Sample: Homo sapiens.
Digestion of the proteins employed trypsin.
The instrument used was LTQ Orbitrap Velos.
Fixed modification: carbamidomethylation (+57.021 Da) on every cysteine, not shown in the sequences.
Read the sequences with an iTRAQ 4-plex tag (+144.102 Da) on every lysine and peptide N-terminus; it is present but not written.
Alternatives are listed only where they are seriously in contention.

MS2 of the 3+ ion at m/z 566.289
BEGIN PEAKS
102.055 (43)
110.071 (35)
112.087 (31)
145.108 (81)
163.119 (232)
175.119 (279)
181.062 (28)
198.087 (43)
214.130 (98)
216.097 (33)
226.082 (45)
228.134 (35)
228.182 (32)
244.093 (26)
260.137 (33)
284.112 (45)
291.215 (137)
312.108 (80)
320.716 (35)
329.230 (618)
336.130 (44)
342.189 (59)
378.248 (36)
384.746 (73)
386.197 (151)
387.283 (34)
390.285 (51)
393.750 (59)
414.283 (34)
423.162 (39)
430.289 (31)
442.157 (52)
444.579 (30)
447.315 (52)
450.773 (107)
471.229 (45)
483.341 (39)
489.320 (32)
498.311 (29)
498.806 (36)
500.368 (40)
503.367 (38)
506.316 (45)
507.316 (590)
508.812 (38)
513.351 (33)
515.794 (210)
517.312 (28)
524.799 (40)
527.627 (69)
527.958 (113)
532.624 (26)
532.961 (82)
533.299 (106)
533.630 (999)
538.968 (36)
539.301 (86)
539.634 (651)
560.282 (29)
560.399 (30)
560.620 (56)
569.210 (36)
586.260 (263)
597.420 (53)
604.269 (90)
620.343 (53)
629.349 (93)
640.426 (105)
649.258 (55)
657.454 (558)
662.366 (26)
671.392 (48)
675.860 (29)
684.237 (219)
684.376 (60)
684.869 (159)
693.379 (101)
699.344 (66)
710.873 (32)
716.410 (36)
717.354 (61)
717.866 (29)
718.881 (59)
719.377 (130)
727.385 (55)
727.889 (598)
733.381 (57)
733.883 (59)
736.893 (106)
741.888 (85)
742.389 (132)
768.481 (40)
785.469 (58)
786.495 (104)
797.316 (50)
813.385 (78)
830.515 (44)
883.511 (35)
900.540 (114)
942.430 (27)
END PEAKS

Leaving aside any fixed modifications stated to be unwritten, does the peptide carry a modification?
Yes. To report: phosphorylation on S1.

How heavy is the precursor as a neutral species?
That works out to 1695.845 Da: (m/z − 1.00728) × 3.

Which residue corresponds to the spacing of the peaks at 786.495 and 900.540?
The peaks are 114.045 apart, matching asparagine (N) with residue mass 114.043.

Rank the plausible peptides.
S[Phospho]QEDLNEPIKR
Estimated probability: 0.99

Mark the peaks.
533.630 -> prec-H3PO4^3, 329.230 -> y4^2, 507.316 -> y7^2, 657.454 -> y4, 175.119 -> y1, 586.260 -> b4-H3PO4, 684.237 -> b4, 684.869 -> y10-NH3^2, 900.540 -> y6, 450.773 -> y6^2, 640.426 -> y4-NH3, 786.495 -> y5, 693.379 -> y10^2, 629.349 -> y9^2, 145.108 -> whole tag, 312.108 -> b1, 813.385 -> b6-H3PO4, 384.746 -> y5-H2O^2, 699.344 -> b5-H3PO4, 684.376 -> y10-H2O^2, 393.750 -> y5^2, 342.189 -> b2-H3PO4, 560.620 -> prec-H2O^3+i, 620.343 -> y9-H2O^2, 447.315 -> y2, 797.316 -> b5, 471.229 -> b3-H3PO4, 226.082 -> internal-NE-H2O, 284.112 -> a1, 102.055 -> imm E, 768.481 -> y5-H2O, 483.341 -> internal-PIK, 569.210 -> b3, 498.806 -> y7-NH3^2, 883.511 -> y6-NH3, 228.134 -> internal-LN, 320.716 -> y4-NH3^2, 216.097 -> internal-NE-CO, 112.087 -> imm R-NH3, 430.289 -> y2-NH3, 560.399 -> y3, 498.311 -> y7-H2O^2, 560.282 -> prec-H2O^3, 942.430 -> b7-H3PO4, 244.093 -> internal-NE

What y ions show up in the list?
y1, y2, y3, y4, y5, y6, y7, y9 and y10.

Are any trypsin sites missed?
Yes, 1; the enzyme did not cut after K10.

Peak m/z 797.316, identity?
The peak at m/z 797.316 is assigned to b5, which represents the first 5 residues (SQEDL), charge 1+.